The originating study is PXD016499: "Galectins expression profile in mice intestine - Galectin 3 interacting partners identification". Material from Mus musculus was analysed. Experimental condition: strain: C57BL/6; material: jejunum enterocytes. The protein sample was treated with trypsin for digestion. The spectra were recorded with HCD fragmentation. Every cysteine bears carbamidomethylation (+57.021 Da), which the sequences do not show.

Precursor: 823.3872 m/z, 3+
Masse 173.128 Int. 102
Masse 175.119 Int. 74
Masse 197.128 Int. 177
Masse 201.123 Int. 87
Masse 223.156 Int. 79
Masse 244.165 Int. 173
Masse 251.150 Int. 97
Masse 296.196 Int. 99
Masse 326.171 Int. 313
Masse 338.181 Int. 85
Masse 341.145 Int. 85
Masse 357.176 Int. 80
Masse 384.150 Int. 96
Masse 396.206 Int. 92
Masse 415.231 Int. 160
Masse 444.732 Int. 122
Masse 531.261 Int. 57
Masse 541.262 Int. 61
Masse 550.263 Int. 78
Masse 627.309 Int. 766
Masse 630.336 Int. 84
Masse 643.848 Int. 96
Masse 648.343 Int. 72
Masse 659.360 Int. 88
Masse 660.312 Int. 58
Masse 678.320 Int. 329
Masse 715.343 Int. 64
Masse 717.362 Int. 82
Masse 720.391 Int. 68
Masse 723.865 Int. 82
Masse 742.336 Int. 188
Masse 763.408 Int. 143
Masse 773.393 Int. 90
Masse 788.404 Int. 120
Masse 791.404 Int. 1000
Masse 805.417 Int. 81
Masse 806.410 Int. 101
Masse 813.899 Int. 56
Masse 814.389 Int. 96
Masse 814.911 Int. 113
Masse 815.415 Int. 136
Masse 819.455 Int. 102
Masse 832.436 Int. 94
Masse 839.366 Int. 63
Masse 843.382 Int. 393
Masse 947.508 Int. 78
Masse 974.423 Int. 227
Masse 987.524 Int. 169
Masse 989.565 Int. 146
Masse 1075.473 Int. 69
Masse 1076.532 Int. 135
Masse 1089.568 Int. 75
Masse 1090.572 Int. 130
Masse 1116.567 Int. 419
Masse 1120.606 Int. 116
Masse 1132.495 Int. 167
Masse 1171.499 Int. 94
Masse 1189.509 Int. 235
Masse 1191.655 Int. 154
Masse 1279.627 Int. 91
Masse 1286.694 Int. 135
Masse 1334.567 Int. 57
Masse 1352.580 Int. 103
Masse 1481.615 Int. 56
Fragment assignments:
y2	244.17
y4	415.23
y6	627.31
y7	742.34
y8	843.38
y9	974.42
y10	1075.47
y11	1132.50
y12	1189.51
y13	1352.58
y14	1481.62
y16++	839.37
b2	251.15
b3	338.18
b5	550.26
b6	678.32
b7	791.40
b7++	396.21
b8++	444.73
b9	987.52
b10	1116.57
b11	1279.63
y12-H2O	1171.50
y13-H2O	1334.57
b6-H2O	660.31
b7-H2O	773.39
a2	223.16
a7	763.41
internal IS-CO	173.13
internal PV	197.13
internal IS	201.12
internal PVE	326.17
internal PDQ	341.15
internal DQL	357.18
internal PDGN	384.15
Top hit: HISPDQLPVEYGGTMTDPDGNPK
Probability: 99%
Mods: none
Molecular formula: C106H162N28O38S
Matched intensity: 70%
Backbone bonds with an ion: 17 of 22
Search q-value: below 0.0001
Protein match: SEC14-like protein 2 (Sec14l2, Q99J08)
Location: 231-253